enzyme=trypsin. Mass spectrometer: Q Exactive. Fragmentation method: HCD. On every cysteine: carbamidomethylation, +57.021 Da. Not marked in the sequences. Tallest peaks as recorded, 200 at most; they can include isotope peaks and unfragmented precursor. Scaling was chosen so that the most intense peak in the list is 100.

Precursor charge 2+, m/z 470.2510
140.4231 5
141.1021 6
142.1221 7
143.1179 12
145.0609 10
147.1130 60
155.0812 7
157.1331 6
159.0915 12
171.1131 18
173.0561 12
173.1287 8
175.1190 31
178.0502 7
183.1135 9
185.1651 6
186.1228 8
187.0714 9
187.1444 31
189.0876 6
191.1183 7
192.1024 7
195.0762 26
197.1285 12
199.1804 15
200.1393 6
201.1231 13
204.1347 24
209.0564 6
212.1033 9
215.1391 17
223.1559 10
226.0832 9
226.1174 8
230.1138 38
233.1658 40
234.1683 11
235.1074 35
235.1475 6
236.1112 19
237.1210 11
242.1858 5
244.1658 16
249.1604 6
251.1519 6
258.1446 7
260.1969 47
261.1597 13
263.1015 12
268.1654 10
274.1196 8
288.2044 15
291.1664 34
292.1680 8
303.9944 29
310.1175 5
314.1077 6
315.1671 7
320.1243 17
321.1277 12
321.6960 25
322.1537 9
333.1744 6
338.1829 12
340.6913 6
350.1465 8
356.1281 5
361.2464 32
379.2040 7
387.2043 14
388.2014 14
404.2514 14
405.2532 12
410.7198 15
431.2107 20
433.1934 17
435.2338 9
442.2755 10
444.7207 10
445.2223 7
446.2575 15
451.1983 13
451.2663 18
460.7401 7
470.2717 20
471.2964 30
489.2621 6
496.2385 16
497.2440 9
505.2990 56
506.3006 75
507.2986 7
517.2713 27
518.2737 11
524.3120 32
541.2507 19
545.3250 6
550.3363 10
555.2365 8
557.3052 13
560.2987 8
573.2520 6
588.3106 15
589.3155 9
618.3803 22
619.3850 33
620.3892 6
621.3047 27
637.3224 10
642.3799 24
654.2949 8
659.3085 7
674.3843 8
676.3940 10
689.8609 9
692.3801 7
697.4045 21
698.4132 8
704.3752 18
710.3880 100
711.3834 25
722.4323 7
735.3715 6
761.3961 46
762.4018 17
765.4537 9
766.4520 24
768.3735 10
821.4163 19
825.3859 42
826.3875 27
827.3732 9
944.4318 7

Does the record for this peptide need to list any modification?
Negative.

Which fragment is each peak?
y1 at 147.1130, imm W at 159.0915, b2-H2O at 212.1033, b2 at 230.1138, y2-H2O at 242.1858, y2 at 260.1969, y3 at 361.2464, a3 at 388.2014, y6-H2O++ at 410.7198, internal-WYT at 451.1983, y4-H2O at 506.3006, y4 at 524.3120, y5-H2O at 692.3801, y5 at 710.3880, y6-NH3 at 821.4163

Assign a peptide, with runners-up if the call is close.
TQWYTLK, secure, 98%

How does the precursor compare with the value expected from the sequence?
The mass error is +1.4 ppm, as the calculated m/z is 470.2504.